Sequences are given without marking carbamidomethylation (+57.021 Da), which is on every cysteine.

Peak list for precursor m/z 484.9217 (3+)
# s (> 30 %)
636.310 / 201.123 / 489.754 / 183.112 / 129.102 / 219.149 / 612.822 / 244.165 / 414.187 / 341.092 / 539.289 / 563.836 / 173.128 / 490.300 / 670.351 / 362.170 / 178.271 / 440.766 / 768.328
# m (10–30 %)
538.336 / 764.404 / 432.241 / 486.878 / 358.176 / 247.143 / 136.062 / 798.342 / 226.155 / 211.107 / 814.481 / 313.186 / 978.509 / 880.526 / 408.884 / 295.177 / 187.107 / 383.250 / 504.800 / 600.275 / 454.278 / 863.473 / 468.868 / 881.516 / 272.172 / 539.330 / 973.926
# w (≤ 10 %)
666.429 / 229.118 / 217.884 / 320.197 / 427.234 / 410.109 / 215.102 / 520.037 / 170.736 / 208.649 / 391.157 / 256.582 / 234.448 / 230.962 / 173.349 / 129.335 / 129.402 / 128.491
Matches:
#1 EVFVDVKPKS[Phospho]PK 99%
Intensity explained: 62%; Precursor neutral mass: 1451.743 Da
Identified fragments: y2 244.165; y5 636.310; y6 764.404; y7 863.473; y7++ 432.241; y8 978.509; y8++ 489.754; y9++ 539.289; y10++ 612.822; y10+++ 408.884; b2 229.118; y1-H2O 129.102; y2-H2O 226.155; y3-H3PO4 313.186; y5-H3PO4 538.336; y6-H3PO4 666.429; y7-H3PO4++ 383.250; y8-H3PO4 880.526; y8-H3PO4++ 440.766; y9-H3PO4++ 490.300; y10-H3PO4++ 563.836; b2-H2O 211.107; b3-H2O 358.176; a2 201.123; internal-VD-CO 187.107; internal-VD 215.102; internal-VF-CO 219.149; internal-VF 247.143; internal-FVD 362.170; y8-H3PO4 iso1 881.516

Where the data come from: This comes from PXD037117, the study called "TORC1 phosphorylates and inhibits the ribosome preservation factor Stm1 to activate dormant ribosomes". Species listed for the study: Saccharomyces cerevisiae and Homo sapiens. Sample conditions: extract: phosphopeptides (Fe(III)-IMAC enrichment). The mass spectrometer was Orbitrap Fusion Lumos.